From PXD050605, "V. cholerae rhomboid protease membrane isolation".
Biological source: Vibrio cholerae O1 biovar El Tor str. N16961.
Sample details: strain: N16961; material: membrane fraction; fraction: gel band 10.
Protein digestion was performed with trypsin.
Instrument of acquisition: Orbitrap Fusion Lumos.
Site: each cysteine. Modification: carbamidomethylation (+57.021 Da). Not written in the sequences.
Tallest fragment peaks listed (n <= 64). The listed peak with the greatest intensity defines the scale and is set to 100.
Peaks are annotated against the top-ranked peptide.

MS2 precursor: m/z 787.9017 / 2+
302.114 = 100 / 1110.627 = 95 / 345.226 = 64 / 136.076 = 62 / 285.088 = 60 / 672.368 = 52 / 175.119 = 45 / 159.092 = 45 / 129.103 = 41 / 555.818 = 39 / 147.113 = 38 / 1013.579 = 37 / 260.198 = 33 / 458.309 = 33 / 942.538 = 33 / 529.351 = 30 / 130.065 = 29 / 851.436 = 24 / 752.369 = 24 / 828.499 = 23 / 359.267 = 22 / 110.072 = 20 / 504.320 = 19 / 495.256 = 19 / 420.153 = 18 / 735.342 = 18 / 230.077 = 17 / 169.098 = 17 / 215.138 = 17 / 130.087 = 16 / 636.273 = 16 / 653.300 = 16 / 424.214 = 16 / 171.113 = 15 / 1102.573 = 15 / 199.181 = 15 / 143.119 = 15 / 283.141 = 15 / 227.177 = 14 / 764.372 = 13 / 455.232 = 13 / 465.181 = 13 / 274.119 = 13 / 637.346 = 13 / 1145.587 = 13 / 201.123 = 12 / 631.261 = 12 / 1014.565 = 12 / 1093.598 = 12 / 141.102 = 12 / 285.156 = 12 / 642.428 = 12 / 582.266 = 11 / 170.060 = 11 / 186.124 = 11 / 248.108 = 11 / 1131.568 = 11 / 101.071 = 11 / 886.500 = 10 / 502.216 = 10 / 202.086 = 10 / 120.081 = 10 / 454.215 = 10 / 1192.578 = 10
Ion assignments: 302.114 is b2 | 1110.627 is y11 | 136.076 is imm(Y) | 159.092 is imm(W) | 129.103 is y1-H2O | 555.818 is y11++ | 147.113 is y1 | 1013.579 is y10 | 260.198 is y2 | 942.538 is y9 | 828.499 is y8 | 359.267 is y3 | 130.087 is y1-NH3 | 283.141 is internal PAN | 465.181 is b3 | 274.119 is a2 | 637.346 is y12++ | 1093.598 is y11-NH3 | 582.266 is internal PANGNQ | 101.071 is imm(Q)
Rank 1: WDYPANGNQAVVLK (99%)
Modifications: none
Formula: C72H107N19O21
Calculated mass: 1573.7889 Da
Explained intensity: 44%
Cleavages seen: 8 of 13
Taxon: Vibrio cholerae
Order not shown by the fragments: W1-D2, G7-V11